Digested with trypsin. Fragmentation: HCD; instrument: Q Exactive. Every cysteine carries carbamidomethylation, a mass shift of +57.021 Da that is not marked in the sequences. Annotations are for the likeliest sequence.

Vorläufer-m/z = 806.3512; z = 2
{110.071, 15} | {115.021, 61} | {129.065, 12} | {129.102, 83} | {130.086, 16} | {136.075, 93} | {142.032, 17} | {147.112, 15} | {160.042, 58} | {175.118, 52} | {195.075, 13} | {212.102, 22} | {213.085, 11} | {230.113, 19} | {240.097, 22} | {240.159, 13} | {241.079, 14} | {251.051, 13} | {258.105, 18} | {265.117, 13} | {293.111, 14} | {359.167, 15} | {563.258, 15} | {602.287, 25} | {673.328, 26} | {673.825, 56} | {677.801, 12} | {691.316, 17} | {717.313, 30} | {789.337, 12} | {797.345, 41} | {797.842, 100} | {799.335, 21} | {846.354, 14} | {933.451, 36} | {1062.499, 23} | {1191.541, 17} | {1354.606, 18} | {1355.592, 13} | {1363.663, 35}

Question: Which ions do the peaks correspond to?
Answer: 175.118 y1 | 563.258 y4 | 691.316 y5 | 933.451 y8 | 1062.499 y9 | 1191.541 y10 | 1354.606 y11 | 677.801 y11²⁺ | 258.105 b2 | 240.097 b2-H2O | 241.079 b2-NH3 | 230.113 a2 | 797.345 prec-H2O²⁺ | 797.842 prec-NH3²⁺ | 265.117 int EY-CO | 293.111 int EY | 136.075 immonium Y

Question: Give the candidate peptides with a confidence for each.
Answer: QEYEEGGKQCVER
P(correct): 99%

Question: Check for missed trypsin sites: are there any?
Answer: 1 altogether: after K8.

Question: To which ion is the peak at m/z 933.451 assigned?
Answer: Peak m/z 933.451 -> y8: the last 8 residues (GGKQCVER), charge 1+.

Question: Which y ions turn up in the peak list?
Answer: y1, y4, y5, y8, y9, y10 and y11.

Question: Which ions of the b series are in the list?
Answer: b2.